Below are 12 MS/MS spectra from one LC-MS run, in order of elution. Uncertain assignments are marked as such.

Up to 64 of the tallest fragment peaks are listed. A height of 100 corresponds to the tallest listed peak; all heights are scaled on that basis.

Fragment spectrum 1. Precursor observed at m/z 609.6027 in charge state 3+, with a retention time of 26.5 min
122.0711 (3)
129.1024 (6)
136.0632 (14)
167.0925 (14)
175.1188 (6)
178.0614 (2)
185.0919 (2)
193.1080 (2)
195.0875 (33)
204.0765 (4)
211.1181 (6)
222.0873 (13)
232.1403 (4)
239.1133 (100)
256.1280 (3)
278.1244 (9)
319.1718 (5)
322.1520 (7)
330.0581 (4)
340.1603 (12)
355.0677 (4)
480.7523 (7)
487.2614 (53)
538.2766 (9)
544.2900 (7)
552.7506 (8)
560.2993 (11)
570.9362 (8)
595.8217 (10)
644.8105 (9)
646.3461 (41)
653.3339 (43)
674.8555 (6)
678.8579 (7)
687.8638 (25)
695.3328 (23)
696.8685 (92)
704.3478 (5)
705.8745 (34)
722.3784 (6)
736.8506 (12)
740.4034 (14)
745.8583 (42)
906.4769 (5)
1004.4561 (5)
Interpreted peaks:
- 175.1188: y1 +R
- 232.1403: y2 +G
- 319.1718: y3 +S
- 487.2614: y5 +PA
- 239.1133: b2 +TH
- 340.1603: b3 +T
- 653.3339: y7-H3PO4
- 552.7506: y11-H3PO4++
- 644.8105: y13-H3PO4++
- 695.3328: y14-H3PO4++
- 745.8583: y15-H3PO4++
- 322.1520: b3-H2O
- 211.1181: a2
- 256.1280: PAS internal
Assignment: THTTALAGRS[Phospho]PS[Phospho]PASGR (near certain, 99%)

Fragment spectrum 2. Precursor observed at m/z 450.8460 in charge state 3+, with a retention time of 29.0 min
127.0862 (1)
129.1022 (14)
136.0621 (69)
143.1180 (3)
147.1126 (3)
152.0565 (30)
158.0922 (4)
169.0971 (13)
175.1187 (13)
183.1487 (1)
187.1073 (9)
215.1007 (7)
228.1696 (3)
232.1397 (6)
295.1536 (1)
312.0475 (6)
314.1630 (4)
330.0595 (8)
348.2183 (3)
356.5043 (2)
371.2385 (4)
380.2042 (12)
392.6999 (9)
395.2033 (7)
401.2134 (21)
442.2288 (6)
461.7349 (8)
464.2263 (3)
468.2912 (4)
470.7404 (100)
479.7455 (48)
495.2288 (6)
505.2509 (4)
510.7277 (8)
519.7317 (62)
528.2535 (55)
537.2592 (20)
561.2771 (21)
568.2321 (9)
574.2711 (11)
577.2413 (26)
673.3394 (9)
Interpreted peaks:
- 175.1187: y1 +R
- 232.1397: y2 +G
- 395.2033: y3 +Y
- 215.1007: b2 +VD
- 158.0922: y1-NH3
- 464.2263: y4-H3PO4
- 561.2771: y5-H3PO4
- 519.7317: y9-H3PO4++
- 577.2413: y10-H3PO4++
- 187.1073: a2
Assignment: VDGPRS[Phospho]PS[Phospho]YGR (near certain, 99%)

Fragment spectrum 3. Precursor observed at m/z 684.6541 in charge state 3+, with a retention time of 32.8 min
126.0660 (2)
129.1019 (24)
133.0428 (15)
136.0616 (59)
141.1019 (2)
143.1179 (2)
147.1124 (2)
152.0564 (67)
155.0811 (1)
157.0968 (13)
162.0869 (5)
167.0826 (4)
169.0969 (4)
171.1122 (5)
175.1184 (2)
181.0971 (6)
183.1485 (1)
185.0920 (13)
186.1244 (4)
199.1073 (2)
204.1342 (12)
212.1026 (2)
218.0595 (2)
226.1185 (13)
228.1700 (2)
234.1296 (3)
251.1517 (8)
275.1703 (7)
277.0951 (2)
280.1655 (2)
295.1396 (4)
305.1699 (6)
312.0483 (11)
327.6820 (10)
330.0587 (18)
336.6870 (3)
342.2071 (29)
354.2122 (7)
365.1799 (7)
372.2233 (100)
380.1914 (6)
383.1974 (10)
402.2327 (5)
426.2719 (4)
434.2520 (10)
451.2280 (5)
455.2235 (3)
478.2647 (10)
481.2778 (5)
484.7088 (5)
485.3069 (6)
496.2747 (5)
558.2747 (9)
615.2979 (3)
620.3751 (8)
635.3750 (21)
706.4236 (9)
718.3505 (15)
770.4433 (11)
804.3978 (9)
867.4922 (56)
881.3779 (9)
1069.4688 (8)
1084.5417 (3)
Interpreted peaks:
- 147.1124: y1 +K
- 204.1342: y2 +G
- 275.1703: y3 +A
- 372.2233: y4 +P
- 485.3069: y5 +I
- 342.2071: y7++ +PT
- 770.4433: y8 +S
- 867.4922: y9 +P
- 434.2520: y9++
- 1084.5417: y11 +GC[Carbamidomethyl]
- 228.1700: b2 +KV
- 402.2327: b4 +SS
- 881.3779: b8
- 484.7088: b9++ +S
- 129.1019: y1-H2O
- 186.1244: y2-H2O
- 354.2122: y4-H2O
- 226.1185: PAG internal
- 496.2747: PSPTI internal
- 133.0428: Imm-C(cam)
Assignment: KVSSSS[Phospho]PQSGC[Carbamidomethyl]PSPTIPAGK (likely, 65%); KVSSS[Phospho]SPQSGC[Carbamidomethyl]PSPTIPAGK (long shot, 30%)
The doubt is over which residue is modified.

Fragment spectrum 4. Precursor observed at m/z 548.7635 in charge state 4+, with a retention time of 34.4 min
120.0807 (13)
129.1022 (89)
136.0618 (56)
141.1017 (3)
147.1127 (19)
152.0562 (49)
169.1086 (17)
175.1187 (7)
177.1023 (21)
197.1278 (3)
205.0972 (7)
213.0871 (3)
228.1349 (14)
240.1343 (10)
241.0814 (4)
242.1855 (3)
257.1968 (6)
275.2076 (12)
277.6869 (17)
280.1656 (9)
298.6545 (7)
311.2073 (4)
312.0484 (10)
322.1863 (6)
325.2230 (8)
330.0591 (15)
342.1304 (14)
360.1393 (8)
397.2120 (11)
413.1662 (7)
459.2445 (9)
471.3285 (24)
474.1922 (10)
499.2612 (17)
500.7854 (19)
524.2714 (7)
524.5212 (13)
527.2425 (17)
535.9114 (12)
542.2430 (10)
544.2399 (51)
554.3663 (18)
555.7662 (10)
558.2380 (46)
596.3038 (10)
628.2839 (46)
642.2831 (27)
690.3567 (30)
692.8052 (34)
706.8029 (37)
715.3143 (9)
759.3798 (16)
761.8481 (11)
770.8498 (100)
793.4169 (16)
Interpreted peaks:
- 147.1127: y1 +K
- 275.2076: y2 +K
- 471.3285: y4 +PV
- 770.8498: b16++
- 129.1022: y1-H2O
- 257.1968: y2-H2O
- 554.3663: y5-H3PO4
- 277.6869: y5-H3PO4++
- 761.8481: b16-H2O++
- 524.2714: parent-H3PO4++++
- 524.5212: parent-H3PO4++++ iso1
Assignment: S[Phospho]ETAPAAPAAPAPAEKT[Phospho]PVKK (toss-up, 45%); SET[Phospho]APAAPAAPAPAEKT[Phospho]PVKK (long shot, 15%); something else (toss-up, 40%)
The doubt is over which residue is modified.

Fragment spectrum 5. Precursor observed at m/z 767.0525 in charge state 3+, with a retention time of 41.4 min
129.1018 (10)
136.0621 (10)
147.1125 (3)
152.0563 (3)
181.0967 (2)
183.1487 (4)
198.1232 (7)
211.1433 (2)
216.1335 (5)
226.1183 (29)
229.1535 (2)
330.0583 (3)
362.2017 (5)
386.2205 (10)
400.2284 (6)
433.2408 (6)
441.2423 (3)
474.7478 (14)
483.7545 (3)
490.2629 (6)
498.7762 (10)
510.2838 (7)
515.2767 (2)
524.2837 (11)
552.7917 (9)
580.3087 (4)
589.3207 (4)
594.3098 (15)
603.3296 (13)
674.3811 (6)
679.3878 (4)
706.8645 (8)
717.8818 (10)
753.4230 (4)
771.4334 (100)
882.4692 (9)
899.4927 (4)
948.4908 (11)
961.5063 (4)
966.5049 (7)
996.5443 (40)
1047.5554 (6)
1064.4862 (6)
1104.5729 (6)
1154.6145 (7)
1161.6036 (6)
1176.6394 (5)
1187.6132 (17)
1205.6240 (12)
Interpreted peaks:
- 147.1125: y1 +K
- 362.2017: y4 +SGA
- 433.2408: y5 +A
- 674.3811: y8 +AGL
- 771.4334: y9 +P
- 386.2205: y9++
- 899.4927: y10 +Q
- 996.5443: y11 +P
- 498.7762: y11++
- 1154.6145: y13 +GT
- 400.2284: b3 +DKR
- 129.1018: y1-H2O
- 753.4230: y9-H2O
- 882.4692: y10-NH3
- 441.2423: y10-H2O++
- 490.2629: y11-NH3++
- 226.1183: b2-H2O
- 679.3878: b6-H3PO4
- 948.4908: b9-H3PO4
- 474.7478: b9-H3PO4++
- 1047.5554: b10-H3PO4
- 524.2837: b10-H3PO4++
- 1104.5729: b11-H3PO4
- 552.7917: b11-H3PO4++
- 1205.6240: b12-H3PO4
- 216.1335: a2
- 183.1487: PL-CO internal
- 211.1433: PL internal
Assignment: DKRPLS[Phospho]GPDVGTPQPAGLASGAK (near certain, 99%)

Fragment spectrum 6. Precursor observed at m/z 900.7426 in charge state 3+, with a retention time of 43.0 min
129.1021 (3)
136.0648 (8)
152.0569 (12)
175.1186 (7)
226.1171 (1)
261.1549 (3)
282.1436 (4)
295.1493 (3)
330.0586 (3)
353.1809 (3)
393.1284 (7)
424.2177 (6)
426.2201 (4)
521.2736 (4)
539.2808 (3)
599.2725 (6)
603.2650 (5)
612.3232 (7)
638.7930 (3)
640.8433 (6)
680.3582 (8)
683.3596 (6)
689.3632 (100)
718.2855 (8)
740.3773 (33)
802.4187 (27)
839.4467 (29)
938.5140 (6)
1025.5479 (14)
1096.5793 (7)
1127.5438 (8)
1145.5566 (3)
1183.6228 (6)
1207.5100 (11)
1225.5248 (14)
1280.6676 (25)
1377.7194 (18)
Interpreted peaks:
- 175.1186: y1 +R
- 426.2201: y4 +GGH
- 612.3232: y6 +SV
- 683.3596: y7 +A
- 740.3773: y8 +G
- 839.4467: y9 +V
- 938.5140: y10 +V
- 1025.5479: y11 +S
- 1096.5793: y12 +A
- 1183.6228: y13 +S
- 1280.6676: y14 +P
- 640.8433: y14++
- 1377.7194: y15 +P
- 689.3632: y15++
- 295.1493: y2-NH3
- 680.3582: y15-H2O++
- 393.1284: b3-H3PO4
- 603.2650: b5-H3PO4
- 718.2855: b6-H3PO4
- 1225.5248: b10-H3PO4
- 282.1436: PPS internal
- 353.1809: PPSA internal
- 539.2808: PPSASV internal
Assignment: S[Phospho]RS[Phospho]PLDKDTYPPSASVVGASVGGHR (near certain, 99%)

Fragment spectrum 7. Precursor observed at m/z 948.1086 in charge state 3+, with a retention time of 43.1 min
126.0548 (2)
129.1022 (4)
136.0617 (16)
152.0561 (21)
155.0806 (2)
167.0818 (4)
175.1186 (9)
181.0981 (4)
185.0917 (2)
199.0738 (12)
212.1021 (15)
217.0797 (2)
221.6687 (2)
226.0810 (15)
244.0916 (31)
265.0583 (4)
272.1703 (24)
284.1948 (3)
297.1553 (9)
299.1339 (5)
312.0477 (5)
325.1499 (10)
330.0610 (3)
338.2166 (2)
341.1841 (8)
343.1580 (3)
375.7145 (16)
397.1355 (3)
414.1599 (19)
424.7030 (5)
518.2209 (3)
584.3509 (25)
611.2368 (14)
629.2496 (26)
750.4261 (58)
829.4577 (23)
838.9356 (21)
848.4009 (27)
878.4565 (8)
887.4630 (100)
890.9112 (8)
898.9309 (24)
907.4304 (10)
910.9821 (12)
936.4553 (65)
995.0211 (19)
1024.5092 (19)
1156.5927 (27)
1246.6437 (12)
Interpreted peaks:
- 175.1186: y1 +R
- 272.1703: y2 +P
- 584.3509: y5 +PSK
- 848.4009: y7 +PS[Phospho]
- 424.7030: y7++
- 936.4553: y17++
- 244.0916: b2 +EN
- 343.1580: b3 +V
- 750.4261: y7-H3PO4
- 375.7145: y7-H3PO4++
- 838.9356: y16-H3PO4++
- 887.4630: y17-H3PO4++
- 995.0211: y19-H3PO4++
- 226.0810: b2-H2O
- 325.1499: b3-H2O
- 167.0818: PS-H2O internal
- 185.0917: PS internal
- 212.1021: PN internal
- 265.0583: PS[Phospho] internal
- 299.1339: PNS internal
- 414.1599: PNSD internal
- 629.2496: PNSDSQ internal
Assignment: ENVPNSDSQPPPSC[Carbamidomethyl]LTTAVPS[Phospho]PSKPR (very likely, 90%)

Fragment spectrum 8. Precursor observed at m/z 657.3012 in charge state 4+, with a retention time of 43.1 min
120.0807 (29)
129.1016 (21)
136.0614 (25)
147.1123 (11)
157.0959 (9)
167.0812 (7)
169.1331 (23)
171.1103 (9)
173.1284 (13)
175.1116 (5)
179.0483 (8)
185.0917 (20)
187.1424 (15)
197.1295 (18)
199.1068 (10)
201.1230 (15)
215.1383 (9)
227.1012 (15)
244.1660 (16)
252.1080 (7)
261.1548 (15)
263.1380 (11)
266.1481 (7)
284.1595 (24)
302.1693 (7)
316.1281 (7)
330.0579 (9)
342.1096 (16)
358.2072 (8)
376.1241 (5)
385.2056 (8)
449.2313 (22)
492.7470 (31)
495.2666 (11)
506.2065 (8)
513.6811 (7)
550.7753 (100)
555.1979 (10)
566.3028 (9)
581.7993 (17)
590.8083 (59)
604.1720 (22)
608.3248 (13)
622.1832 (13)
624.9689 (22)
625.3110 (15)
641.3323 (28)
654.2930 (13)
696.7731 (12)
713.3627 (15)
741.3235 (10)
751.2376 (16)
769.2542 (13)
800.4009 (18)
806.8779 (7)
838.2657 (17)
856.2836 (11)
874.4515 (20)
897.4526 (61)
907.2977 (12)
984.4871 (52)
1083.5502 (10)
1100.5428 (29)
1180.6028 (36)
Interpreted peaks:
- 147.1123: y1 +K
- 244.1660: y2 +P
- 358.2072: y3 +N
- 495.2666: y4 +H
- 566.3028: y5 +A
- 713.3627: y6 +F
- 800.4009: y7 +S
- 897.4526: y8 +P
- 449.2313: y8++
- 984.4871: y9 +S
- 492.7470: y9++
- 1083.5502: y10 +V
- 1180.6028: y11 +P
- 590.8083: y11++
- 641.3323: y12++ +T
- 622.1832: b5
- 769.2542: b6 +F
- 856.2836: b7 +S
- 129.1016: y1-H2O
- 581.7993: y11-H2O++
- 604.1720: b5-H2O
- 751.2376: b6-H2O
- 376.1241: b6-H2O++
- 838.2657: b7-H2O
- 513.6811: b9-H2O++
- 157.0959: SP-CO internal
- 167.0812: SP-H2O internal
- 169.1331: PV-CO internal
- 171.1103: TP-CO internal
- 173.1284: TV-CO internal
- 185.0917: SP internal
- 197.1295: PV internal
- 199.1068: TP internal
- 201.1230: TV internal
- 252.1080: HN internal
- 266.1481: PVS-H2O internal
- 284.1595: PVS internal
- 302.1693: TTV internal
- 385.2056: TPVS internal
- 654.2930: PSFAHN internal
- 120.0807: Imm-F
Assignment: HS[Phospho]SETFSSTTTVTPVSPSFAHNPK (likely, 75%); HSS[Phospho]ETFSSTTTVTPVSPSFAHNPK (long shot, 25%)
The doubt is over which residue is modified.

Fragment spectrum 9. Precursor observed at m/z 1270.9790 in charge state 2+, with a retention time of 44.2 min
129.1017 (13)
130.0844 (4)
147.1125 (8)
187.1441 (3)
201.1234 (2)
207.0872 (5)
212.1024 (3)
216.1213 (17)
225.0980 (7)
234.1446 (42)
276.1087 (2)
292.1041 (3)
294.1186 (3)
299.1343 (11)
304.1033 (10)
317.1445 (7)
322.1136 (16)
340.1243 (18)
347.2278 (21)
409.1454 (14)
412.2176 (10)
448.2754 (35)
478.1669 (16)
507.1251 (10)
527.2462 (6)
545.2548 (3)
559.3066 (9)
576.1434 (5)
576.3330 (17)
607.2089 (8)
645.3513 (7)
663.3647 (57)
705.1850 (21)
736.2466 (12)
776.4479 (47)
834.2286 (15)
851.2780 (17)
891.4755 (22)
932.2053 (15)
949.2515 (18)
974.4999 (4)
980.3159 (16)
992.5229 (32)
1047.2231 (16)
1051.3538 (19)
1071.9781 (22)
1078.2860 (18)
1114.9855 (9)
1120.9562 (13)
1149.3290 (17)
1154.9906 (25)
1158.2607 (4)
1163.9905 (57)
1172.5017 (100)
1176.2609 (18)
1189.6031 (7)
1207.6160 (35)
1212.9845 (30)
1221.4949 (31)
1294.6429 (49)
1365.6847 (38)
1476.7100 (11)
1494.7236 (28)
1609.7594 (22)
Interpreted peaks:
- 147.1125: y1 +K
- 234.1446: y2 +S
- 347.2278: y3 +I
- 448.2754: y4 +T
- 576.3330: y5 +Q
- 663.3647: y6 +S
- 776.4479: y7 +L
- 891.4755: y8 +D
- 992.5229: y9 +T
- 1207.6160: y11 +SQ
- 1294.6429: y12 +S
- 1365.6847: y13 +A
- 1494.7236: y14 +E
- 1609.7594: y15 +D
- 340.1243: b3 +DSH
- 507.1251: b4 +S[Phospho]
- 932.2053: b7 +S[Phospho]EE
- 1047.2231: b8 +D
- 129.1017: y1-H2O
- 130.0844: y1-NH3
- 559.3066: y5-NH3
- 645.3513: y6-H2O
- 1189.6031: y11-H2O
- 1476.7100: y14-H2O
- 1120.9562: y20-H3PO4++
- 322.1136: b3-H2O
- 409.1454: b4-H3PO4
- 576.1434: b5-H3PO4
- 705.1850: b6-H3PO4
- 834.2286: b7-H3PO4
- 949.2515: b8-H3PO4
- 1158.2607: b9-H2O
- 1149.3290: b10-H3PO4
- 201.1234: LS internal
- 207.0872: SH-H2O internal
- 225.0980: SH internal
- 299.1343: SQT-H2O internal
- 317.1445: SQT internal
Assignment: DSHS[Phospho]S[Phospho]EEDEASSQTDLSQTISK (near certain, 98%)

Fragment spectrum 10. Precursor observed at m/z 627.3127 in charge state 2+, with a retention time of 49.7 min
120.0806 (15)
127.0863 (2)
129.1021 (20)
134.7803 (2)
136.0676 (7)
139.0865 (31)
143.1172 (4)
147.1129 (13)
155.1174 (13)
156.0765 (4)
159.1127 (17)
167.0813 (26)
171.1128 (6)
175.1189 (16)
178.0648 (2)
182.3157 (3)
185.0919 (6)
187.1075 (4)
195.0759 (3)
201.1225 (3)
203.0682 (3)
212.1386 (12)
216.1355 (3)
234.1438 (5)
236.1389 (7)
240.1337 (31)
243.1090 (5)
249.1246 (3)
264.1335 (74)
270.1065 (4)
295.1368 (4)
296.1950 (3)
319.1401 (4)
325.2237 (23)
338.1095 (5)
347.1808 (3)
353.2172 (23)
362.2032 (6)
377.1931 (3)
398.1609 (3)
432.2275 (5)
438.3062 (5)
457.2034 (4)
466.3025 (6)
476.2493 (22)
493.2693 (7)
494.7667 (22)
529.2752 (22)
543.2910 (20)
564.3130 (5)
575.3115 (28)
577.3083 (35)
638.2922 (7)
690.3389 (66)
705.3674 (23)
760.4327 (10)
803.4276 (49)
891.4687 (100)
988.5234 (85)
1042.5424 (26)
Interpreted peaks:
- 147.1129: y1 +K
- 234.1438: y2 +S
- 362.2032: y3 +Q
- 476.2493: y4 +N
- 575.3115: y5 +V
- 690.3389: y6 +D
- 803.4276: y7 +I
- 171.1128: b2 +IG
- 338.1095: b3 +S[Phospho]
- 129.1021: y1-H2O
- 216.1355: y2-H2O
- 493.2693: y9-H3PO4++
- 1042.5424: y10-H3PO4
- 240.1337: b3-H3PO4
- 353.2172: b4-H3PO4
- 466.3025: b5-H3PO4
- 143.1172: a2
- 457.2034: DVNQ internal
Assignment: IGS[Phospho]LIDVNQSK (near certain, 99%)

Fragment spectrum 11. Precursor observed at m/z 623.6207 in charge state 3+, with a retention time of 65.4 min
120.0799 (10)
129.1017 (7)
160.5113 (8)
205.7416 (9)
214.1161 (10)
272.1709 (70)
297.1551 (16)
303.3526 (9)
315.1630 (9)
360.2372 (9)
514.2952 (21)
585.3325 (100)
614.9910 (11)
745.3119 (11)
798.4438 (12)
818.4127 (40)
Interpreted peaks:
- 272.1709: y2 +PR
- 514.2952: y4 +LE
- 585.3325: y5 +A
- 798.4438: y8 +GGV
- 745.3119: b7-H3PO4
Assignment: S[Phospho]LSC[Carbamidomethyl]LSDLDGGVALEPR (toss-up, 45%); SLS[Phospho]C[Carbamidomethyl]LSDLDGGVALEPR (long shot, 25%); SLSC[Carbamidomethyl]LS[Phospho]DLDGGVALEPR (long shot, 20%)
The doubt is over which residue is modified.

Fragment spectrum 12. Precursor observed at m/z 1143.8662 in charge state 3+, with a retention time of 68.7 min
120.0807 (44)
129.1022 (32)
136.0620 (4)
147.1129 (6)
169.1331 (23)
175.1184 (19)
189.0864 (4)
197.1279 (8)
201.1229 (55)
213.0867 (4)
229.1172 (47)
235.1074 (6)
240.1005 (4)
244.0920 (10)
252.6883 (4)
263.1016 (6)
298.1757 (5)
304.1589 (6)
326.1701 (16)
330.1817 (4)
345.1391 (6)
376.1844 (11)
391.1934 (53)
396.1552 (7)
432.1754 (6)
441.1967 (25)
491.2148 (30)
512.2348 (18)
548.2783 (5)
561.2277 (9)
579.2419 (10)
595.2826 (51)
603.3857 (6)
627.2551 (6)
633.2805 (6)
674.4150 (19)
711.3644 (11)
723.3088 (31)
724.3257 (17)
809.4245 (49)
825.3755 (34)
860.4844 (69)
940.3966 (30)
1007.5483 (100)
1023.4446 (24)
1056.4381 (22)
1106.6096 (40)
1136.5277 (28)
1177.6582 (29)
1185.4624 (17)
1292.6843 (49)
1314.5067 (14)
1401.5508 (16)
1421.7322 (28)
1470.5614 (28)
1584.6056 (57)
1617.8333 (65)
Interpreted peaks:
- 147.1129: y1 +K
- 603.3857: y5
- 674.4150: y6 +A
- 860.4844: y8 +GE
- 1007.5483: y9 +F
- 1106.6096: y10 +V
- 1177.6582: y11 +A
- 1292.6843: y12 +D
- 1421.7322: y13 +E
- 711.3644: y13++
- 1617.8333: y15 +PV
- 809.4245: y15++
- 561.2277: b10++
- 129.1022: y1-H2O
- 723.3088: b7-H3PO4
- 1023.4446: b10-H3PO4
- 512.2348: b10-H3PO4++
- 1136.5277: b11-H3PO4
- 169.1331: PV-CO internal
- 189.0864: ST internal
- 197.1279: PV internal
- 201.1229: IS internal
- 213.0867: DP internal
- 229.1172: VE internal
- 235.1074: FS internal
- 244.0920: QD internal
- 326.1701: PVE internal
- 345.1391: TQD internal
- 432.1754: STQD internal
- 441.1967: DPVE internal
- 120.0807: Imm-F
Assignment: KS[Phospho]STGS[Phospho]ISNVLFSTQDPVEDAVFGEATNLKK (long shot, 15%); KS[Phospho]S[Phospho]TGSISNVLFSTQDPVEDAVFGEATNLKK (long shot, 15%); KSS[Phospho]TGS[Phospho]ISNVLFSTQDPVEDAVFGEATNLKK (long shot, 15%); KS[Phospho]STGSIS[Phospho]NVLFSTQDPVEDAVFGEATNLKK (long shot, 10%); something else (toss-up, 45%)
The doubt is over which residue is modified.

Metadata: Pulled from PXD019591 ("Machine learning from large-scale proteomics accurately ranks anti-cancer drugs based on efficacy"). The sample comes from Homo sapiens. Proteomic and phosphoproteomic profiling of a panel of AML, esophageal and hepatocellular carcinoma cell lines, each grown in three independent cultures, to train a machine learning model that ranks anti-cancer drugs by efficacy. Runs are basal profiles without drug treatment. Recorded for this sample: material: cancer cell line. The digest was prepared with trypsin. MS/MS acquired on Q Exactive Plus.